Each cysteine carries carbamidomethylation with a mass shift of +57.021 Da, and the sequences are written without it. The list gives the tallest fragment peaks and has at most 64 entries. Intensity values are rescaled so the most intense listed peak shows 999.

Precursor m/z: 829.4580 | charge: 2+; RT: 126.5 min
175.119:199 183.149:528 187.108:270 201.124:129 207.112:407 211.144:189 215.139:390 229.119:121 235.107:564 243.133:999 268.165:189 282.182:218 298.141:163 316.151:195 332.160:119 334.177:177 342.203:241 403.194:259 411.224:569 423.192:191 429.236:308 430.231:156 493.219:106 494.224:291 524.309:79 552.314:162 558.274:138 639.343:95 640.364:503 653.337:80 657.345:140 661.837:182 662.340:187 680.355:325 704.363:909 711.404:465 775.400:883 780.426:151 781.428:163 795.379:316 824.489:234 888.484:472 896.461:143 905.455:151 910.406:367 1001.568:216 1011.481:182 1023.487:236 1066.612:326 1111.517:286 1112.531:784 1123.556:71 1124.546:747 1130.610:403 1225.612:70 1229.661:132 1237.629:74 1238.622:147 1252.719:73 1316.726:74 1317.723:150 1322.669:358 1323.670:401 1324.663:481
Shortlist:
1. IEVSVELIAPIAM(ox)EK [99%]
PTMs: oxidation on M13; Chemical formula: C74H128N16O24S; Error: +0.4 ppm; Bonds covered: 10 of 14; Organism: Bdellovibrio bacteriovorus; Observed mass: 1656.901 Da
Assignments: a2 215.139, b2 243.133, internal IAP 282.182, internal EVS-H2O 298.141, internal EVS 316.151, internal IAM(ox) 332.160, b3 342.203, b4-H2O 411.224, y3 423.192, b4 429.236, y4-CH4SO 430.231, y4 494.224, y6-CH4SO 640.364, b6 657.345, y6 704.363, y7-CH4SO 711.404, y7 775.400, y8-CH4SO 824.489, y8 888.484, y9 1001.568, y10-CH4SO 1066.612, y10 1130.610, y12-CH4SO 1252.719
Further peaks fit a co-eluting peptide: LGYPITDDLDIYTR/2 at m/z 827.92, with y1 175.119, b3 334.177, y4 552.314, y6 780.426, y9 1111.517

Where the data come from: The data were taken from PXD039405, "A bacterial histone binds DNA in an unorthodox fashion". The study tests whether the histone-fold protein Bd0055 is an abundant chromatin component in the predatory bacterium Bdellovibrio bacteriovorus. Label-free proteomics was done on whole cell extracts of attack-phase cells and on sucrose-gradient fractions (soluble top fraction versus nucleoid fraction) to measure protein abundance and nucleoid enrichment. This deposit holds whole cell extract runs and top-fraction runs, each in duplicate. Conditions of this sample: organism: Bdellovibrio bacteriovorus; material: cells; extract: whole cell extract; method: Q Exactive, HCD, 120 min gradient. The proteins had been digested by trypsin. The fragments were produced by HCD.